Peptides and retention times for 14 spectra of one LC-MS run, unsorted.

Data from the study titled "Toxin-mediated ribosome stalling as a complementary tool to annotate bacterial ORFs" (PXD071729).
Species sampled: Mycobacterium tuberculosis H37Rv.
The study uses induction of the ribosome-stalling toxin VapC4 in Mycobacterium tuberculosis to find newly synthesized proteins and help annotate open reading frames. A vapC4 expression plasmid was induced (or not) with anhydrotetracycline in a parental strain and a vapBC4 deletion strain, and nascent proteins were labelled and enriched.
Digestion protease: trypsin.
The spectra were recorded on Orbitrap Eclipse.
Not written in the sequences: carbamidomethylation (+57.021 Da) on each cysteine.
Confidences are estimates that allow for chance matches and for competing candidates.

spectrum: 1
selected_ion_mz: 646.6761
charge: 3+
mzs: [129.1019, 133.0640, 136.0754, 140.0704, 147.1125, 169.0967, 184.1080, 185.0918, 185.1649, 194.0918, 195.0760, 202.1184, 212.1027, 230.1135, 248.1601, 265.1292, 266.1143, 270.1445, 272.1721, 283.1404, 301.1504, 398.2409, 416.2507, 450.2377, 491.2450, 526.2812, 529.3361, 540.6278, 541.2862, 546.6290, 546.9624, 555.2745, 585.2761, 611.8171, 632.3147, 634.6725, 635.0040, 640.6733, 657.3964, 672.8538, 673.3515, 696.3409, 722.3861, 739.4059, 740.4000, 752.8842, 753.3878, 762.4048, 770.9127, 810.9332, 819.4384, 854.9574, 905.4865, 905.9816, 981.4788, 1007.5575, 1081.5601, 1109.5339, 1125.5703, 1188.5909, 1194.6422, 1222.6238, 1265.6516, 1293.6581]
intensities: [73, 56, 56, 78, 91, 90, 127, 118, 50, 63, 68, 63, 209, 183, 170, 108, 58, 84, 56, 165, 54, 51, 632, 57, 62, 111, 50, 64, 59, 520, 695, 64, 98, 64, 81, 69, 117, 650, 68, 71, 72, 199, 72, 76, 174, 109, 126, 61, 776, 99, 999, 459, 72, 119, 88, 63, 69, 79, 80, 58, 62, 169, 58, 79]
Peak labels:
ion	m/z
y15²⁺	819.4384
y14²⁺	770.9127
y15³⁺ 13C	546.9624
p-H2O³⁺	640.6733
y4	416.2507
y15³⁺	546.6290
y16²⁺	854.9574
b2-H2O	212.1027
b13-H2O²⁺	696.3409
b2	230.1135
y2	248.1601
b3-H2O	283.1404
b14-H2O²⁺ 13C	753.3878
y17²⁺ 13C	905.9816
b14-H2O²⁺	752.8842
y15-NH3²⁺	810.9332
y1	147.1125
internal AP	169.0967
internal TAP	270.1445
b12-H2O²⁺	632.3147
y1-H2O	129.1019
y17²⁺	905.4865
y12²⁺ 13C	673.3515
y13²⁺	722.3861
y12²⁺	672.8538
y6	657.3964
a2	202.1184
y14-NH3²⁺	762.4048
y11	1188.5909
b3	301.1504
y4-H2O	398.2409
y5	529.3361
Top candidate: QTAPPVRPMTSDQLPATK - 0.99
Retention time: 58.6 min

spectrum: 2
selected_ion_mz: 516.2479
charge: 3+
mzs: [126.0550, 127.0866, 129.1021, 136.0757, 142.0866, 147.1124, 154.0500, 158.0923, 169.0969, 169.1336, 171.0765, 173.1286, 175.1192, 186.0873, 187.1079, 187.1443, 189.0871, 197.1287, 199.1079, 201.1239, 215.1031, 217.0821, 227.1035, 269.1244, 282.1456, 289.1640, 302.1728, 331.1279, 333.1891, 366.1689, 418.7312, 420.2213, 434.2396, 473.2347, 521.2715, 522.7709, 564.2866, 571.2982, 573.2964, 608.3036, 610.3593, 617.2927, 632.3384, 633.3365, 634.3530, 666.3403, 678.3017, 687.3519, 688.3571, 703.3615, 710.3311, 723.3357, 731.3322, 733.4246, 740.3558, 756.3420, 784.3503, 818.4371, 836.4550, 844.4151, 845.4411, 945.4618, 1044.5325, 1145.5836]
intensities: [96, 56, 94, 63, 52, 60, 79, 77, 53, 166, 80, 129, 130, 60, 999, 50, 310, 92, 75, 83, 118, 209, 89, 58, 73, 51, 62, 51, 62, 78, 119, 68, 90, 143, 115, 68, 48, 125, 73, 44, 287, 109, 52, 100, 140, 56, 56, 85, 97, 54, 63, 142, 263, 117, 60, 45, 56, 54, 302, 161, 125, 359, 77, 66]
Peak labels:
ion	m/z
y8	945.4618
a2	189.0871
y6	731.3322
b2	217.0821
y7	844.4151
y8²⁺	473.2347
y1	175.1192
y5	571.2982
y4	434.2396
y6²⁺	366.1689
y1-NH3	158.0923
y9	1044.5325
y10²⁺	573.2964
y9²⁺	522.7709
y10	1145.5836
internal TVT	302.1728
y3	333.1891
b13-NH3²⁺	678.3017
b3	331.1279
y10-H2O²⁺	564.2866
Top candidate: SENATVTLCHTGTR - 0.99
Retention time: 38.6 min

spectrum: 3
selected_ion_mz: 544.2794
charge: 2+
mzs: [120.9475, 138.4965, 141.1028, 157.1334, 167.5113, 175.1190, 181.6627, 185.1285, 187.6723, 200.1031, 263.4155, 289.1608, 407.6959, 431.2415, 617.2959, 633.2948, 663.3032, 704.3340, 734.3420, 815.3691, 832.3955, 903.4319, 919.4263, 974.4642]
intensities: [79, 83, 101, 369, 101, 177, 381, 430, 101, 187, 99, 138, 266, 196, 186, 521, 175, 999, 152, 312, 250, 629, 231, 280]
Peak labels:
ion	m/z
y6	704.3340
y8	903.4319
y5	633.2948
b2	185.1285
a2	157.1334
y7-NH3	815.3691
y9	974.4642
y7-H2O²⁺	407.6959
y7	832.3955
y3	431.2415
internal AQ	200.1031
y1	175.1190
Top candidate: IAAQASDQQR - 0.99
Retention time: 20.7 min

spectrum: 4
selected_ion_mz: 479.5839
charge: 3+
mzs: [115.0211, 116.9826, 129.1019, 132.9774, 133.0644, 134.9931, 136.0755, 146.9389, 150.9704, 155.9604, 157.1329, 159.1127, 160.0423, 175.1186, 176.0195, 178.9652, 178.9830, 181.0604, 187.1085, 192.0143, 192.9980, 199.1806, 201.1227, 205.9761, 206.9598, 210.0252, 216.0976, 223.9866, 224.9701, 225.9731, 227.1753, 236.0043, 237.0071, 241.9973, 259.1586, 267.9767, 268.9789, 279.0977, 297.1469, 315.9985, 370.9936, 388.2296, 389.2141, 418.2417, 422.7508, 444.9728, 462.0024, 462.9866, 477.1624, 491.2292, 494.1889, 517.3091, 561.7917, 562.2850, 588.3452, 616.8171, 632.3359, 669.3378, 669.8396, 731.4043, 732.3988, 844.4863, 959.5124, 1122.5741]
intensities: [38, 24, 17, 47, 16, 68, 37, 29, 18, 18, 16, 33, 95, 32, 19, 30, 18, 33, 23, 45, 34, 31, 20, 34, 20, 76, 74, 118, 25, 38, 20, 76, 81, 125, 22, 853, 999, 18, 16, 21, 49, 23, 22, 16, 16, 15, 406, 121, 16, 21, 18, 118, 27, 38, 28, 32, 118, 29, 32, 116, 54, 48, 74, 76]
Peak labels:
ion	m/z
y5	632.3359
y4	517.3091
y6	731.4043
y9	1122.5741
y8	959.5124
y7	844.4863
Imm-Y	136.0755
a2	159.1127
y11²⁺ 13C	669.8396
y10-H2O²⁺	616.8171
y11²⁺	669.3378
y9²⁺	561.7917
b2	187.1085
y4²⁺	259.1586
y1-H2O	129.1019
y7²⁺	422.7508
y3	418.2417
Top candidate: VSQYDIVDVRDK - 0.99
Retention time: 58.7 min

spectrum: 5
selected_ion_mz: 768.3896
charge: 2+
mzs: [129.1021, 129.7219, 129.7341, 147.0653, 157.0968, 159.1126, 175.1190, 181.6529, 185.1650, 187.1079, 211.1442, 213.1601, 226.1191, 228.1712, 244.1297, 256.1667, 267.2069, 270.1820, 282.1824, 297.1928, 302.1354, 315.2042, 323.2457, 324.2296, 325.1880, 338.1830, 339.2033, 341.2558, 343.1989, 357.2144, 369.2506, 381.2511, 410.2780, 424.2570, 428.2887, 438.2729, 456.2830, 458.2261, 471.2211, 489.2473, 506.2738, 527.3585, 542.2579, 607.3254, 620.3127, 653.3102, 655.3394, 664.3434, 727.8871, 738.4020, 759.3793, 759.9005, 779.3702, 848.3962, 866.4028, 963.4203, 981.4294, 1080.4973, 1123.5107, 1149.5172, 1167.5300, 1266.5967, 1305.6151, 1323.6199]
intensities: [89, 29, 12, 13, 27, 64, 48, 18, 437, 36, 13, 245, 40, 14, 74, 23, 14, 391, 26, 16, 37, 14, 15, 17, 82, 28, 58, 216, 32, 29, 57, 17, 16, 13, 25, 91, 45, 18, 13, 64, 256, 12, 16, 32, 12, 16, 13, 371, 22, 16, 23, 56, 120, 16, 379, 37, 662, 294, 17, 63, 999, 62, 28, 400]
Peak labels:
ion	m/z
y11	1167.5300
y9	981.4294
a2	185.1650
y13	1323.6199
b3	270.1820
y8	866.4028
y6	664.3434
y10	1080.4973
y4	506.2738
b2	213.1601
a4	341.2558
y7	779.3702
b5-H2O	438.2729
internal VG-CO	129.1021
internal GVS	244.1297
y4-NH3	489.2473
internal VS-CO	159.1126
y11-H2O	1149.5172
y12	1266.5967
b4	369.2506
y1	175.1190
b5	456.2830
internal GVS-H2O	226.1191
y9-H2O	963.4203
internal SVD	302.1354
internal VS	187.1079
y5	607.3254
internal VGVS	343.1989
y2	338.1830
y13-H2O	1305.6151
internal VG	157.0968
a5	428.2887
internal VGV	256.1667
p-H2O²⁺	759.3793
y13-H2O²⁺	653.3102
y8-H2O	848.3962
Top candidate: LVGVSVDSDGTPAYR - 0.99
Retention time: 65.1 min

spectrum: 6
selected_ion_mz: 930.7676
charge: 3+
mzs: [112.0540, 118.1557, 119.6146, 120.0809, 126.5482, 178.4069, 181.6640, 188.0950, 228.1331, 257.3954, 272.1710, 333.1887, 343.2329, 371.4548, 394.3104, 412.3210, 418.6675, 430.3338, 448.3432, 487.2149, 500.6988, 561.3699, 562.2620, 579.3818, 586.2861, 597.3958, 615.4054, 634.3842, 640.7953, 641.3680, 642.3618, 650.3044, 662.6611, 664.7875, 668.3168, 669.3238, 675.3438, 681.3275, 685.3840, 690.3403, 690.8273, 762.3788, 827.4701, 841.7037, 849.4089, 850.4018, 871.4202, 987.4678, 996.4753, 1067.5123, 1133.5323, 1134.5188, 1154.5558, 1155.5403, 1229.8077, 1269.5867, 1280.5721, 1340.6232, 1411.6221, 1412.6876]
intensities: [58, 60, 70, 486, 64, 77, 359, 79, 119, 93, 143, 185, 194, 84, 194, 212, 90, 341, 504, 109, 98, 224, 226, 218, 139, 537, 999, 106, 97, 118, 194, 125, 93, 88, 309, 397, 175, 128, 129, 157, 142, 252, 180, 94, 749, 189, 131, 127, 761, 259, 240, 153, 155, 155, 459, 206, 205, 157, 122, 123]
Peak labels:
ion	m/z
y9	996.4753
y8	849.4089
Imm-F	120.0809
y10	1067.5123
y7	762.3788
b12	1133.5323
y5	562.2620
y12	1269.5867
b13	1280.5721
y3	333.1887
y6	675.3438
y13	1340.6232
y11	1154.5558
b7	586.2861
b10	871.4202
y14	1411.6221
internal AVG	228.1331
b6	487.2149
Top candidate: TAAGDAVGEVDFFVAADSAFSSLNDTGR - 0.99
Retention time: 116.6 min

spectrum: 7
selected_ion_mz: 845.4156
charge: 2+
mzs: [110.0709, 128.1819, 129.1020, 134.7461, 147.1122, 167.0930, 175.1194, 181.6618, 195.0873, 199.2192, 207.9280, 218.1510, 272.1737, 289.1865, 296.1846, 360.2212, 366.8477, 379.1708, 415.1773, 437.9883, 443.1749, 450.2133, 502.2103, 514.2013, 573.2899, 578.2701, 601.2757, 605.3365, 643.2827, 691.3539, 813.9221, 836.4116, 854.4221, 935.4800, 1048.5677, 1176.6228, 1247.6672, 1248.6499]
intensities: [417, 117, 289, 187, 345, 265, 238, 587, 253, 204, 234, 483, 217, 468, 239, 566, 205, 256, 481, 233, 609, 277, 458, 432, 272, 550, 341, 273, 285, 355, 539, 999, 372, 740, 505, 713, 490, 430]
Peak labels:
ion	m/z
y10	836.4116
y11	935.4800
y14	1176.6228
b4	443.1749
y4	360.2212
b7-CH4SO	578.2701
y12	1048.5677
y15	1247.6672
y2	218.1510
a4	415.1773
y3	289.1865
b5	514.2013
Imm-H	110.0709
b9	854.4221
b8-CH4SO	691.3539
y1	147.1122
y1-H2O	129.1020
b5-CH4SO	450.2133
y7	605.3365
internal GH-CO	167.0930
b4-CH4SO	379.1708
internal GH	195.0873
Top candidate: TM[+15.9949]GHAGAIVSGSSGTAAAK - 0.99
Retention time: 31.4 min

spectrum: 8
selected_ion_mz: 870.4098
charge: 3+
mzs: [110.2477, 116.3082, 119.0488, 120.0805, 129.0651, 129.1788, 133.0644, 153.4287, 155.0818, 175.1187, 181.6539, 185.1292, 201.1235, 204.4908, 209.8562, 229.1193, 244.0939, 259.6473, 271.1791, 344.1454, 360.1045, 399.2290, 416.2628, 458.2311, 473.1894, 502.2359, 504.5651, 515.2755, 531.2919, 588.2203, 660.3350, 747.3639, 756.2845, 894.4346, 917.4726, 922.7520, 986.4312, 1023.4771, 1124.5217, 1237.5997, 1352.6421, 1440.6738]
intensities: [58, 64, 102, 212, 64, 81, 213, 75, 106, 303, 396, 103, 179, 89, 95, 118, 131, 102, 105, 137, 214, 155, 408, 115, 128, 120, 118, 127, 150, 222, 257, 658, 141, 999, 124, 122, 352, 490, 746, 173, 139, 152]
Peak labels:
ion	m/z
y7	894.4346
y9	1124.5217
y6	747.3639
y8	1023.4771
y3	416.2628
b9	986.4312
y1	175.1187
y5	660.3350
b5	588.2203
internal DDE	360.1045
Imm-F	120.0805
a2	201.1235
y10	1237.5997
y3-NH3	399.2290
y4	531.2919
y11	1352.6421
b3	344.1454
internal DQ	244.0939
b4	473.1894
b2	229.1193
y2-NH3	271.1791
internal LA	185.1292
Top candidate: LDDEDLDAVLASDLTEFSEDQLR - 0.99
Retention time: 118.4 min

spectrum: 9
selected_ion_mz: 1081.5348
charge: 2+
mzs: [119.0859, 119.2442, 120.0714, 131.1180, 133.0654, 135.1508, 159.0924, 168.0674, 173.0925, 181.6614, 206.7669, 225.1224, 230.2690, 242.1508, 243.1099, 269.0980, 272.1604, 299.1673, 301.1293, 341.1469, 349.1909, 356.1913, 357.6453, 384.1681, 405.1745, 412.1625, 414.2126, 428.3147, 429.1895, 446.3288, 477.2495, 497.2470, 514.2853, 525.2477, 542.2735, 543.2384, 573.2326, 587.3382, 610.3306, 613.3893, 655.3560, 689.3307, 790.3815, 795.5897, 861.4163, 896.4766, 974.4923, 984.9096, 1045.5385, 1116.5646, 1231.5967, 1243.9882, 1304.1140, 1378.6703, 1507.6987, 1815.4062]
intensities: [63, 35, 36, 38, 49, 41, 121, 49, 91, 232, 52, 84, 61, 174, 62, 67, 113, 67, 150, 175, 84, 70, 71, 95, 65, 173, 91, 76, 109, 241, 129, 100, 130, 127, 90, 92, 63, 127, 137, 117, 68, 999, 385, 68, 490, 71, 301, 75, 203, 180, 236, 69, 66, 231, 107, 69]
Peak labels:
ion	m/z
y6	689.3307
y8	861.4163
y7	790.3815
y9	974.4923
y12	1231.5967
y13	1378.6703
y10	1045.5385
y11	1116.5646
internal PDQ	341.1469
b2	242.1508
internal GGW	301.1293
y4	477.2495
b5-NH3	525.2477
Imm-W	159.0924
internal QGGW	429.1895
y14	1507.6987
internal AT	173.0925
internal GGWL	414.2126
b5	542.2735
b2-NH3	225.1224
y3	349.1909
b4	356.1913
b6	655.3560
b3	299.1673
internal FDAA	405.1745
internal QGG	243.1099
Top candidate: IQGGWLEFDAAIATPDQMAK - 0.99
Retention time: 106.0 min

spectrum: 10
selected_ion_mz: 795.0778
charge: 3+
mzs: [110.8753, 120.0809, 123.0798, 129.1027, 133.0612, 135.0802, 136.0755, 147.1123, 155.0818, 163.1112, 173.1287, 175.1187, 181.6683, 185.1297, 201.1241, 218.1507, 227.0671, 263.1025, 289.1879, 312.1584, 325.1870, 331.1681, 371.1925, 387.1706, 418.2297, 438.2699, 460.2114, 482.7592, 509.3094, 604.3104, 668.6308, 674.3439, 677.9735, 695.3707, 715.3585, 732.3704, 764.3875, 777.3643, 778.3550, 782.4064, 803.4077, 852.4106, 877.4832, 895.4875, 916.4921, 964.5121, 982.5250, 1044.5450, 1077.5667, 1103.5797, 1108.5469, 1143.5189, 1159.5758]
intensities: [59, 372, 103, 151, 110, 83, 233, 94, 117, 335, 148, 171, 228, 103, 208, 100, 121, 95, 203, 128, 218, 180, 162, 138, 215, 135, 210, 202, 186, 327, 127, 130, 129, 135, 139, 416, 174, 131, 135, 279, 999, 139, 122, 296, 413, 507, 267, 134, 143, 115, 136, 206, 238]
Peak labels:
ion	m/z
y7	803.4077
b11-H2O	964.5121
y6	732.3704
y8	916.4921
y5	604.3104
b10	895.4875
b9	782.4064
b11	982.5250
y10	1159.5758
b4	325.1870
y4	418.2297
y2-NH3	201.1241
y3	289.1879
b6	509.3094
b9-H2O	764.3875
internal LAGE	371.1925
y1-H2O	129.1027
b5	438.2699
b8	695.3707
y9	1044.5450
b10-H2O	877.4832
internal PG	155.0818
internal LA	185.1297
y2	218.1507
y1	147.1123
Top candidate: APGVLAGESISLEDQLAQWEAAK - 0.98
Retention time: 108.7 min

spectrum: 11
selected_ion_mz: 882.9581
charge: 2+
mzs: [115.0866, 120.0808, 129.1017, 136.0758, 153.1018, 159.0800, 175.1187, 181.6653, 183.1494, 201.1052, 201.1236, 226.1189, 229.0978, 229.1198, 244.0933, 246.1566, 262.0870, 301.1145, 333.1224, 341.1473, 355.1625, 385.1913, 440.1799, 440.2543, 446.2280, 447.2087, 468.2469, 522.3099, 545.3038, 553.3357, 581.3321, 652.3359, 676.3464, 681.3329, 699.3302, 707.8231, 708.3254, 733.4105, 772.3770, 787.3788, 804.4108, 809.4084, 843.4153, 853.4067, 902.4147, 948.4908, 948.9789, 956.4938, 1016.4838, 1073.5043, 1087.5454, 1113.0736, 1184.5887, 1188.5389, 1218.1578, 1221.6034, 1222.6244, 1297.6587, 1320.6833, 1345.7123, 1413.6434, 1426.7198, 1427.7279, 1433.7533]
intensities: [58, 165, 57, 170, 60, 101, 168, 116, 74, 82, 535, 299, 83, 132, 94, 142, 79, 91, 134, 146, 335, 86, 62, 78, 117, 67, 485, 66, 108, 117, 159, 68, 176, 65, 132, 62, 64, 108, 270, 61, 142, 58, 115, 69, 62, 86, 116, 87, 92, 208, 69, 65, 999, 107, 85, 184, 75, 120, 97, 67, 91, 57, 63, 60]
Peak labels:
ion	m/z
y10	1184.5887
b4	468.2469
internal PQE	355.1625
internal APG	226.1189
y6	772.3770
y1	175.1187
b5	581.3321
y11	1297.6587
a5	553.3357
y7	843.4153
y8	956.4938
a4	440.2543
a2	183.1494
y9	1087.5454
y12 13C	1427.7279
y12	1426.7198
Top candidate: LPQELPMLAPGQEWR - 0.99
Retention time: 100.0 min

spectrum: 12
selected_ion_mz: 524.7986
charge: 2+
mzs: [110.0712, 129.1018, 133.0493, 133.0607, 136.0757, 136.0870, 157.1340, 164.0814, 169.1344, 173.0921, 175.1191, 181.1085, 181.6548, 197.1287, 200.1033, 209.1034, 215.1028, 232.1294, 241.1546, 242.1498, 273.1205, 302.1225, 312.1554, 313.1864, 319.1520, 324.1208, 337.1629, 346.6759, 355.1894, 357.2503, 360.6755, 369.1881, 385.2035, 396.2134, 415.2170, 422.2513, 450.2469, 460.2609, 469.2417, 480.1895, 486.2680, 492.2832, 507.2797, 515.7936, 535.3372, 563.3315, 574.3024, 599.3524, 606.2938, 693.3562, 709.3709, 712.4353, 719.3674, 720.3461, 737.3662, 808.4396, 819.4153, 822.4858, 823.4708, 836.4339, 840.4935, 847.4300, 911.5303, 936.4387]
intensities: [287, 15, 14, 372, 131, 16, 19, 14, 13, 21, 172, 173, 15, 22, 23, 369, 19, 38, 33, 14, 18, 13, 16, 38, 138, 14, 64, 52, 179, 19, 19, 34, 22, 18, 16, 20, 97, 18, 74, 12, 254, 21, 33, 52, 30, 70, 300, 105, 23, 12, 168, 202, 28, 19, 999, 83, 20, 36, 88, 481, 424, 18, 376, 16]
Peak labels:
ion	m/z
y7	840.4935
y8	911.5303
b2	209.1034
Imm-H	110.0712
y4	486.2680
y6	712.4353
a2	181.1085
y1	175.1191
b3-H2O	319.1520
y5	599.3524
b4	450.2469
y7-NH3	823.4708
y4-NH3	469.2417
b5	563.3315
b3	337.1629
p-H2O²⁺	515.7936
internal AQL	313.1864
y7-H2O	822.4858
a5	535.3372
internal AQ	200.1033
internal PV	197.1287
a4	422.2513
internal VD	215.1028
y2-NH3	273.1205
internal PVD	312.1554
internal QL	242.1498
internal PV-CO	169.1344
Top candidate: HAQLIPVDR - 0.99
Retention time: 48.8 min

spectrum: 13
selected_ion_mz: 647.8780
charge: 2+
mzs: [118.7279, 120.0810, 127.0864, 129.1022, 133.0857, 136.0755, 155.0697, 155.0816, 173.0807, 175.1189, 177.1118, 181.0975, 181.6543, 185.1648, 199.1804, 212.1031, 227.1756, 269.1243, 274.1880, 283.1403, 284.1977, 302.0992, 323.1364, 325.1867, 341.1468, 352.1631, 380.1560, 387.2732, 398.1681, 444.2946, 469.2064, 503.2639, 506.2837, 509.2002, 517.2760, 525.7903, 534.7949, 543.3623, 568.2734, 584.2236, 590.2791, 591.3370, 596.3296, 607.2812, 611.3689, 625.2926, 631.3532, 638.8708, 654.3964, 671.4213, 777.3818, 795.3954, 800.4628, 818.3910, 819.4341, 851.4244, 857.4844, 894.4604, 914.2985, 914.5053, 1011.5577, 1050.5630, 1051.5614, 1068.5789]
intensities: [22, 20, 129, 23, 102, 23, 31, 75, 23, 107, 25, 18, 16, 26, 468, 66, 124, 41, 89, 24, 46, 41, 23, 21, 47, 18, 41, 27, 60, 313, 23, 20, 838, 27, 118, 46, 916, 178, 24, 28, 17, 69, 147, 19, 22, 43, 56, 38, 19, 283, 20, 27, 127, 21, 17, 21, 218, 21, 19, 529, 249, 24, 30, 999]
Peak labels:
ion	m/z
y11	1068.5789
y11²⁺	534.7949
y10²⁺	506.2837
y9	914.5053
a2	199.1804
y4	444.2946
y6	671.4213
y10	1011.5577
y8	857.4844
y5	543.3623
internal GP-CO	127.0864
y7	800.4628
b2	227.1756
y1	175.1189
y2	274.1880
internal GP	155.0816
y12²⁺	591.3370
internal GPG	212.1031
internal PGGE	341.1468
y11-H2O²⁺	525.7903
b3	284.1977
internal GPGG	269.1243
p-H2O²⁺	638.8708
y11-NH3	1051.5614
y3	387.2732
y11-H2O	1050.5630
internal PGGEQV	568.2734
internal PGGEQ	469.2064
internal IGPG	325.1867
y6-NH3	654.3964
Top candidate: LIGPGGEQVGIVR - 0.99
Retention time: 70.7 min

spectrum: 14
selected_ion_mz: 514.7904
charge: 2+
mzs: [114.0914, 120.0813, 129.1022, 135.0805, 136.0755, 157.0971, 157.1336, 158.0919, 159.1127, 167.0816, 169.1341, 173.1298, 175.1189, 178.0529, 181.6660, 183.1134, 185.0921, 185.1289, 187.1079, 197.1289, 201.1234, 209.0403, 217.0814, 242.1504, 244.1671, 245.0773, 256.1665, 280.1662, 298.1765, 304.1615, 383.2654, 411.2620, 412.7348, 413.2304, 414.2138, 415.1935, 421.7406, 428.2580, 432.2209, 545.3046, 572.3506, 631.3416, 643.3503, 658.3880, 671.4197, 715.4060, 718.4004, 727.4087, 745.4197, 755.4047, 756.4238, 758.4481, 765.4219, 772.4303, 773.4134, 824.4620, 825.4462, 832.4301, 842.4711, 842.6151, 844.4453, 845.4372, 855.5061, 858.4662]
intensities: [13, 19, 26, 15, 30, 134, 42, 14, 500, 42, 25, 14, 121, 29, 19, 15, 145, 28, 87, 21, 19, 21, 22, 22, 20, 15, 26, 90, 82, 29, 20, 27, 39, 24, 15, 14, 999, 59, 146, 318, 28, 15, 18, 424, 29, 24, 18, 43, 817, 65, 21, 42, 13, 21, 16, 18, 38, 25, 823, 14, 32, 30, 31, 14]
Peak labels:
ion	m/z
y7²⁺	421.7406
y7	842.4711
y6	745.4197
a2	159.1127
y5	658.3880
y4	545.3046
y3	432.2209
internal PS	185.0921
internal PS-CO	157.0971
y1	175.1189
internal PSL-H2O	280.1662
b2	187.1079
internal PSL	298.1765
y6-H2O	727.4087
internal PS-H2O	167.0816
y7-H2O²⁺	412.7348
y7-NH3	825.4462
y2	304.1615
internal PSLL	411.2620
a3	256.1665
internal VP-CO	169.1341
y7-NH3²⁺	413.2304
internal LQ	242.1504
internal VP	197.1289
internal SL	201.1234
y7-H2O	824.4620
y3-H2O	414.2138
internal SL-H2O	183.1134
y3-NH3	415.1935
y1-NH3	158.0919
internal SL-CO	173.1298
Top candidate: SVPSLLQER - 0.99
Retention time: 65.7 min